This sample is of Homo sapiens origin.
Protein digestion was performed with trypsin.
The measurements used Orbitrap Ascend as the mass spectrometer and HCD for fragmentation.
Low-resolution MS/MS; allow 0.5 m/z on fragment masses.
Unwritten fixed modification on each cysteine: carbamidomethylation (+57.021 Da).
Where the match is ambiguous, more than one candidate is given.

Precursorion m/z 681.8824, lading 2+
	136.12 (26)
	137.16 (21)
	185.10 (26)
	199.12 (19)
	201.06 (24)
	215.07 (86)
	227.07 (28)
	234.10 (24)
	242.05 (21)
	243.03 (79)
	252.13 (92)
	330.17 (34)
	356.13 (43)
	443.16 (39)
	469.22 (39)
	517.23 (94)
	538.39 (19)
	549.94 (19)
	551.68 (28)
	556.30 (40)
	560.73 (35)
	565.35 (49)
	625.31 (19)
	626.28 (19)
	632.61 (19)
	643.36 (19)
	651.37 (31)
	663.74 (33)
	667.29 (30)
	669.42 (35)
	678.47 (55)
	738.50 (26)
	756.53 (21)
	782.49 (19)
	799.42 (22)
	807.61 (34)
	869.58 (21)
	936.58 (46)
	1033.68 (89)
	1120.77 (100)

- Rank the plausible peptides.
  IESPEEISLLPK[+8.0142], probability 0.99

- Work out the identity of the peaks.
  252.13 is y2 | 565.35 is y5 | 678.47 is y6 | 807.61 is y7 | 936.58 is y8 | 469.22 is y8++ | 1033.68 is y9 | 517.23 is y9++ | 1120.77 is y10 | 560.73 is y10++ | 625.31 is y11++ | 243.03 is b2 | 330.17 is b3 | 556.30 is b5 | 234.10 is y2-H2O | 538.39 is b5-H2O | 667.29 is b6-H2O | 215.07 is a2

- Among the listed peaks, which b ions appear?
  b2, b3 and b5.

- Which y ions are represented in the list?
  y2, y5, y6, y7, y8, y9, y10 and y11.